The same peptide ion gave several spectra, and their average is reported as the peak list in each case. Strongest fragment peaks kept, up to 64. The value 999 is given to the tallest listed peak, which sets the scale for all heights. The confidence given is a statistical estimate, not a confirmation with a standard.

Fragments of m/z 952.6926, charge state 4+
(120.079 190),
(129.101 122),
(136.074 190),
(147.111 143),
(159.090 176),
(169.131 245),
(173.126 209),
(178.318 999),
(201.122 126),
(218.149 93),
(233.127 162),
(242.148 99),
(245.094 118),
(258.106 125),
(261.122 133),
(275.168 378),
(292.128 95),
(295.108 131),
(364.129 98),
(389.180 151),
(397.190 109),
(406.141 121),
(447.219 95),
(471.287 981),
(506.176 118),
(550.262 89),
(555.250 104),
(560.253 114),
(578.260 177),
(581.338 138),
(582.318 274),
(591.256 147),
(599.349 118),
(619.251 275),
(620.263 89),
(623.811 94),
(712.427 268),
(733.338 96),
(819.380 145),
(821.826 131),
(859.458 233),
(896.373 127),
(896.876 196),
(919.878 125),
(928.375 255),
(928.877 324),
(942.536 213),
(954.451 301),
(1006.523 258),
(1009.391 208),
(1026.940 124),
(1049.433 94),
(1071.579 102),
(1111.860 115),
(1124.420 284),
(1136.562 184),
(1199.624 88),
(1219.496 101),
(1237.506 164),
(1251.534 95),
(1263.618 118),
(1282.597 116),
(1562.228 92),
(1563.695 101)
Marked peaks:
y(1) +K	147.111
y(2) +A	218.149
y(3) +G	275.168
y(5) +PV	471.287
y(6) +Q	599.349
y(7) +I	712.427
y(8) +M[Oxidation]	859.458
y(9) +F	1006.523
y(11) +QE	1263.618
b(5)	578.260
y(1)-H2O	129.101
y(2)-NH3	201.122
y(6)-NH3	582.318
y(9)-CH4SO	942.536
y(10)-CH4SO	1071.579
y(11)-CH4SO	1199.624
y(11)-NH3²⁺	623.811
b(3)-H2O	364.129
b(5)-H2O	560.253
b(17)-H2O²⁺	928.877
a(5)	550.262
internal M[Oxidation]IQ	389.180
internal PM[Oxidation]M[Oxidation]N	506.176
internal PM[Oxidation]M[Oxidation]NI	619.251
imm. F	120.079
imm. Y	136.074
internal PM[Oxidation]M[Oxidation]NI+i	620.263
Candidate: YSMPVPM[Oxidation]M[Oxidation]NIINGGEHADNNVDIQEFM[Oxidation]IQPVGAK (probable, 85%)
Modified residues: oxidation on M7, oxidation on M8 and oxidation on M27
Chemical formula: C163H255N43O54S4
Calculated monoisotopic mass: 3806.7412 Da
Matched intensity: 46%
Bond coverage: 10 of 33
Protein: Enolase (eno, P0A6P9)
Protein positions: 144-177
Protein's organism: Escherichia coli

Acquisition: Sample from Escherichia coli. The fragments were produced by HCD.